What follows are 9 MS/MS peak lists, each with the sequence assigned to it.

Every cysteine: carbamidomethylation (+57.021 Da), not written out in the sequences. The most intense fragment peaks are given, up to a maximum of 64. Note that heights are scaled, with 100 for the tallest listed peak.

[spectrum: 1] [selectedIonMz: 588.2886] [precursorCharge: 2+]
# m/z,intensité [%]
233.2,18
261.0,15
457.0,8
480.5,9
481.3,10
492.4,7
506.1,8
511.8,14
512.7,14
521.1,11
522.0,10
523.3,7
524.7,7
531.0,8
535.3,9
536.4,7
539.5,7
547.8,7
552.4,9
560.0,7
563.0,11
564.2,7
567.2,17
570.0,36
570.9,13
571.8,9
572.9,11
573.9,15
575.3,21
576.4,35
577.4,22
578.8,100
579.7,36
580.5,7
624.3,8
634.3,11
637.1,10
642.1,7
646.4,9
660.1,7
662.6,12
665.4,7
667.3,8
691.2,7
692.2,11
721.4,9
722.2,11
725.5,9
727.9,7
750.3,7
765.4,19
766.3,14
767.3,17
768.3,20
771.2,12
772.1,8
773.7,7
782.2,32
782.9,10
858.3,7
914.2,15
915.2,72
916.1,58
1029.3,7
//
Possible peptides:
- FLGSFDFTNK | 0.98
Elemental formula: C56H78N12O16 | Precursor mass error: -2.7 ppm | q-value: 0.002 | Source protein: isoamylase (KP509_09G069700, A0A8T2U800) | Stretches of unproven order: F1-L2, F7-N9
Identified fragments: 261.0 y2 or b2 | 624.3 y5 | 667.3 b6 | 771.2 y6 | 772.1 y6 iso1 | 858.3 y7 | 915.2 y8 | 1029.3 b9

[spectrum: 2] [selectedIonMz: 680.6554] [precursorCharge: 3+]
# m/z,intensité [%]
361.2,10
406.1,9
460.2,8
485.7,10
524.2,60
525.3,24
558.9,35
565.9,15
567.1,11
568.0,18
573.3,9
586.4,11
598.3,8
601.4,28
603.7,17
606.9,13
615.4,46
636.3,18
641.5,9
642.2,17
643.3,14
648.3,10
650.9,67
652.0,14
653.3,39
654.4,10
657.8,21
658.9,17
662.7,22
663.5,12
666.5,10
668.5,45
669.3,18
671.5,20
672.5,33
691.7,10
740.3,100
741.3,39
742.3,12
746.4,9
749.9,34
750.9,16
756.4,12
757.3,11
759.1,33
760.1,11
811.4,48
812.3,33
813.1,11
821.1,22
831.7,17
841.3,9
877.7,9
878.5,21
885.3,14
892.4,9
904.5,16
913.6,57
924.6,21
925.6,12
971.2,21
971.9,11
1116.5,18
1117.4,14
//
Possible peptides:
- VDANEESNKELASEYSVR | 0.99
Elemental formula: C84H134N24O35 | Precursor mass error: +0.0 ppm | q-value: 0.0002 | Source protein: Protein disulfide-isomerase (KP509_04G023900, A0A8T2UR69) | Stretches of unproven order: A3-N4, E6-S7, N8-E10, S16-R18
Identified fragments: 361.2 y3 | 406.1 y7++ | 524.2 y4 | 525.3 y4 iso1 | 558.9 b10++ | 615.4 b11++ | 636.3 y5-NH3 | 648.3 y11++ | 650.9 b12++ | 653.3 y5 | 654.4 y5 iso1 | 740.3 y6 | 741.3 y6 iso1 | 749.9 b14-H2O++ | 756.4 y13++ | 759.1 b14++ | 811.4 y7 | 821.1 y14++ | 841.3 b8-H2O | 913.6 y16++ | 924.6 y8 or b17-H2O++ | 971.2 y17++ | 1116.5 b10 | 1117.4 b10 iso1

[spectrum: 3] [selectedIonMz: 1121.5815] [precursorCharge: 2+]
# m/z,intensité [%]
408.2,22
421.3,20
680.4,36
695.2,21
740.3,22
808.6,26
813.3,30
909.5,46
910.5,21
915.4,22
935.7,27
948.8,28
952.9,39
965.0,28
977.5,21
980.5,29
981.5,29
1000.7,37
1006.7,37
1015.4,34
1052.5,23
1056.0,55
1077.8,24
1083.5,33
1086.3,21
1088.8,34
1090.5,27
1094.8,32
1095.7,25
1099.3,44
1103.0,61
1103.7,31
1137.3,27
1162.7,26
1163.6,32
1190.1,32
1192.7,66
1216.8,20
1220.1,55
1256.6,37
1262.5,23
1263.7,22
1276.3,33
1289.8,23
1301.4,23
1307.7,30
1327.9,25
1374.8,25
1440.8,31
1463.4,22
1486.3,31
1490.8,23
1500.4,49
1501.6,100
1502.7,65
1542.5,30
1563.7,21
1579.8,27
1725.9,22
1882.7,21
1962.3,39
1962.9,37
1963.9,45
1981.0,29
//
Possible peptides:
- DLFVAQQLAEFATQYGVVSR | 0.90
Elemental formula: C102H156N26O31 | Precursor mass error: +2.4 ppm | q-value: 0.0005 | Source protein: NAD(P)-binding domain-containing protein (KP509_19G051100, A0A8T2SNV0) | Stretches of unproven order: D1-Q7, E10-F11, G16-V18, S19-R20
Identified fragments: 680.4 y6 | 808.6 y7 | 909.5 y8 | 910.5 y8 iso1 | 915.4 b8 | 980.5 y9 | 1256.6 y11 | 1262.5 b11 | 1263.7 b11 iso1 | 1327.9 y12 | 1440.8 y13 | 1725.9 b15 | 1981.0 b18

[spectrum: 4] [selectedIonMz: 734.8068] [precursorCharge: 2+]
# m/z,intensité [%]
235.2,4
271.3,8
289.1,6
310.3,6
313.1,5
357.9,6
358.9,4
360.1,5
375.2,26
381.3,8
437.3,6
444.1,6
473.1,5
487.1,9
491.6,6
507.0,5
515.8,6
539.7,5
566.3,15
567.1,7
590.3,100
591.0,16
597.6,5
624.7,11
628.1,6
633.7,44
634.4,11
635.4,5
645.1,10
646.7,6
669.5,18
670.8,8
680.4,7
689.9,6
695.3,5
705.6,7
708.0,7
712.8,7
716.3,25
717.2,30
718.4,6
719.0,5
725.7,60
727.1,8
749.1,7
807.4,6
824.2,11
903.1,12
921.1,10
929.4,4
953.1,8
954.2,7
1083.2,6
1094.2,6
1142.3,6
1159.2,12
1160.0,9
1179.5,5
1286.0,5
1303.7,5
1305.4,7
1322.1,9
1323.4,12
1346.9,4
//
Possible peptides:
- SDSPEEEEGQAYK | 0.99
Elemental formula: C60H89N15O28 | Precursor mass error: -0.7 ppm | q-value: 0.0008 | Source protein: Succinate dehydrogenase assembly factor 4, mitochondrial (KP509_25G075800, A0A8T2RRS0) | Stretches of unproven order: S1-D2, P4-E5, G9-Q10
Identified fragments: 381.3 y3 | 566.3 y5 | 590.3 y10++ | 624.7 y11-H2O++ | 633.7 y11++ | 645.1 b6 | 695.3 y6 | 725.7 prec-H2O++ | 824.2 y7 | 903.1 b8 | 953.1 y8 | 1142.3 b11-NH3 | 1159.2 b11 | 1160.0 b11 iso1 | 1179.5 y10 | 1305.4 b12-NH3 | 1322.1 b12

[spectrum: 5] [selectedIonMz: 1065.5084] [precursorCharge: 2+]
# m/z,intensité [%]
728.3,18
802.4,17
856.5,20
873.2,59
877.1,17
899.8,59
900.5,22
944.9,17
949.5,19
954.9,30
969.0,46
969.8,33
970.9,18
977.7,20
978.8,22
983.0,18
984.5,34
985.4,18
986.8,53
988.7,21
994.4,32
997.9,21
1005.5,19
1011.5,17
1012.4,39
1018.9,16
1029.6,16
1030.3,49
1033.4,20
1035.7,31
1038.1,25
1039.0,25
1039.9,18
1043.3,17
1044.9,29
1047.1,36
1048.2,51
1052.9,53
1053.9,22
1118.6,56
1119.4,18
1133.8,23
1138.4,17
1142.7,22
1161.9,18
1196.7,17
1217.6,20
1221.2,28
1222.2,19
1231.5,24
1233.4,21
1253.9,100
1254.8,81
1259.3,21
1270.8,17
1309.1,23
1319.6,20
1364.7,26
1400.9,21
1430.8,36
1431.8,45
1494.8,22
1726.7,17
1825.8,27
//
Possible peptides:
- SLSYDSLFVNEM[Oxidation]PQVVANT | 0.90
Elemental formula: C93H144N22O33S | Precursor mass error: +1.7 ppm | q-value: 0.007 | Source protein: Uroporphyrinogen decarboxylase (KP509_27G010500, A0A8T2RG95) | Stretches of unproven order: S1-L7, N10-M12, P13-V15, A17-T19
Identified fragments: 728.3 y7 | 1012.4 b9 | 1118.6 y10 | 1119.4 y10 iso1 | 1217.6 y11 | 1364.7 y12 | 1726.7 b15 | 1825.8 b16

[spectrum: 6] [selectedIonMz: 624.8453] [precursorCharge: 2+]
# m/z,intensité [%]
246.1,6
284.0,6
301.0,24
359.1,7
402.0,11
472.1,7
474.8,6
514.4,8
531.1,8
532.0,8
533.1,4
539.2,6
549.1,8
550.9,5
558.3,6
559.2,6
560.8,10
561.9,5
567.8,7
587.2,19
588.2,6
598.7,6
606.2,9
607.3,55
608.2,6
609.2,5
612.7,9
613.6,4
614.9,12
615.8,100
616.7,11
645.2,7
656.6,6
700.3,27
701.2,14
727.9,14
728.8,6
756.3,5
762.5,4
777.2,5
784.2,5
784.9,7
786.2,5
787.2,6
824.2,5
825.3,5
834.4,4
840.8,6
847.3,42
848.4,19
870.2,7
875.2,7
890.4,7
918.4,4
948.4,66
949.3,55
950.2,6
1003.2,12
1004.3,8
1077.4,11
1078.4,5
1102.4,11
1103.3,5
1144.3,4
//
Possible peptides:
- NGETFLDLIVK | 0.99
Elemental formula: C57H93N13O18 | Precursor mass error: -0.1 ppm | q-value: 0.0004 | Source protein: UTP--glucose-1-phosphate uridylyltransferase (KP509_39G026800, A0A8T2PZY5) | Stretches of unproven order: N1-G2
Identified fragments: 246.1 y2 | 284.0 b3-NH3 | 301.0 b3 | 359.1 y3 | 402.0 b4 | 472.1 y4 | 474.8 y8++ | 531.1 b5-H2O | 532.0 b5-NH3 | 539.2 y9++ | 549.1 b5 | 587.2 y5 | 588.2 y5 iso1 | 615.8 prec-H2O++ | 645.2 b6-NH3 | 700.3 y6 | 701.2 y6 iso1 | 777.2 b7 | 847.3 y7 | 848.4 y7 iso1 | 948.4 y8 | 1003.2 b9 | 1004.3 b9 iso1 | 1077.4 y9 | 1078.4 y9 iso1 | 1102.4 b10 | 1103.3 b10 iso1

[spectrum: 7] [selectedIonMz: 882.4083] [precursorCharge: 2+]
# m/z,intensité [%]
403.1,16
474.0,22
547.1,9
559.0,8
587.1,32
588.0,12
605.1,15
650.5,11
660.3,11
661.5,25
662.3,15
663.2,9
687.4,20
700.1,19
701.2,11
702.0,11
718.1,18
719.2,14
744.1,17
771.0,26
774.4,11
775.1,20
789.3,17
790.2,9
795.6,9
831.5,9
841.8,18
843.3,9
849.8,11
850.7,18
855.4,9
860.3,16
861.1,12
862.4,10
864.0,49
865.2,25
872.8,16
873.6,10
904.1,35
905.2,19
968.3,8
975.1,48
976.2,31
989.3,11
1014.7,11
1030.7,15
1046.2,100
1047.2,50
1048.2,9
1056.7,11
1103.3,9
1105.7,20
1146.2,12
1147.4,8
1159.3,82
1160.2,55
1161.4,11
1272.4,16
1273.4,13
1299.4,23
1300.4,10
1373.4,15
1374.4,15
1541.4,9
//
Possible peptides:
- ESGM[Oxidation]AIIAAEDLDDAAR | 0.99
Elemental formula: C71H118N20O30S | Precursor mass error: -1.3 ppm | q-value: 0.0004 | Source protein: Succinate--CoA ligase [ADP-forming] subunit beta, mitochondrial (KP509_13G077600, A0A8T2TJ41) | Stretches of unproven order: E1-S2, G3-A5, D11-L12, D13-R17
Identified fragments: 547.1 y5 | 587.1 b6-H2O | 588.0 b6-H2O iso1 | 605.1 b6 | 700.1 b7-H2O | 701.2 b7-H2O iso1 | 718.1 b7 | 771.0 b8-H2O | 774.4 y15++ | 775.1 y7 | 789.3 b8 | 790.2 b8 iso1 | 860.3 b9 | 904.1 y8 | 905.2 y8 iso1 | 975.1 y9 | 976.2 y9 iso1 | 989.3 b10 | 1046.2 y10 | 1047.2 y10 iso1 | 1159.3 y11 | 1160.2 y11 iso1 | 1272.4 y12 | 1273.4 y12 iso1

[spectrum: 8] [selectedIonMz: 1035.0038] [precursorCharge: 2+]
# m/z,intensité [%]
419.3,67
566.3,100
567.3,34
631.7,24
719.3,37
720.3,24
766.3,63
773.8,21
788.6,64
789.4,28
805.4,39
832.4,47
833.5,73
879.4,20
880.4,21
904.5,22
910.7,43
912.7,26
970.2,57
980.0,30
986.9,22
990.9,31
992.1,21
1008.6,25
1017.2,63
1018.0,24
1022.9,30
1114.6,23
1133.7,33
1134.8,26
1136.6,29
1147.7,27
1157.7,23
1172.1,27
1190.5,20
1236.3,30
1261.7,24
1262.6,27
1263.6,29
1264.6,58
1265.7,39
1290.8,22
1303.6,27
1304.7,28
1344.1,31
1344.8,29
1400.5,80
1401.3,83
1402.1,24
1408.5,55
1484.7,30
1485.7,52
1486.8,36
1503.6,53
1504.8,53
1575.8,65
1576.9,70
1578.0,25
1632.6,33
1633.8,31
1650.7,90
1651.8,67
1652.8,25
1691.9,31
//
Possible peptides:
- SYQDPDVQQELSLFPFR | 0.99
Elemental formula: C94H137N23O30 | Precursor mass error: +1.4 ppm | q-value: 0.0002 | Source protein: Heat shock 70 kDa protein 14 (KP509_02G028700, A0A8T2V7T7) | Stretches of unproven order: S1-D4, P5-V7, S12-L13, P15-R17
Identified fragments: 419.3 y3 | 566.3 y4 | 567.3 y4 iso1 | 766.3 y6 | 788.6 y13++ | 805.4 b7 | 879.4 y7 | 1008.6 y8 | 1136.6 y9 | 1190.5 b10 | 1264.6 y10 | 1265.7 y10 iso1 | 1303.6 b11 | 1503.6 b13 | 1504.8 b13 iso1 | 1575.8 y13 | 1576.9 y13 iso1 | 1650.7 b14 | 1651.8 b14 iso1

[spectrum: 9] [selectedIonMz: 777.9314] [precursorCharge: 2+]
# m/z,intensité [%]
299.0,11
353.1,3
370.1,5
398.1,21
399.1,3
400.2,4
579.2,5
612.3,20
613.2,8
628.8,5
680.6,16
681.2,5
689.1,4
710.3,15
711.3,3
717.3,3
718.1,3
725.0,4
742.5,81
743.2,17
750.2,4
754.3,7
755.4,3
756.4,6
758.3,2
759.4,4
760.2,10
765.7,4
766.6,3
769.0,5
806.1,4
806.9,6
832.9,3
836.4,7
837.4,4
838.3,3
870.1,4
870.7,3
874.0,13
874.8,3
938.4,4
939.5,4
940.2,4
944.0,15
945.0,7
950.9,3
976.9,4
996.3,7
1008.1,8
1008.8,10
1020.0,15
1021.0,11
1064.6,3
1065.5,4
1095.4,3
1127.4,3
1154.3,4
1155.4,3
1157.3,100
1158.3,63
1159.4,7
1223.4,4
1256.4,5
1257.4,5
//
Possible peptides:
- GQLVPDDIVIQMVK | 0.85
Elemental formula: C69H119N17O21S | Precursor mass error: -0.3 ppm | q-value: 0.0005 | Source protein: adenylate kinase (KP509_13G038800, A0A8T2TKA4) | Stretches of unproven order: G1-L3, P5-I8, V9-K14
Identified fragments: 299.0 b3 | 370.1 a4 | 398.1 b4 | 399.1 b4 iso1 | 717.3 y6 | 1157.3 y10 | 1158.3 y10 iso1

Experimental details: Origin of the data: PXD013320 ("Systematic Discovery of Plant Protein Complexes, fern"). Organism: Ceratopteris richardii. Cleavage enzyme: trypsin. Spectra from Orbitrap Fusion. The fragment scans are low resolution (about ±0.5 m/z).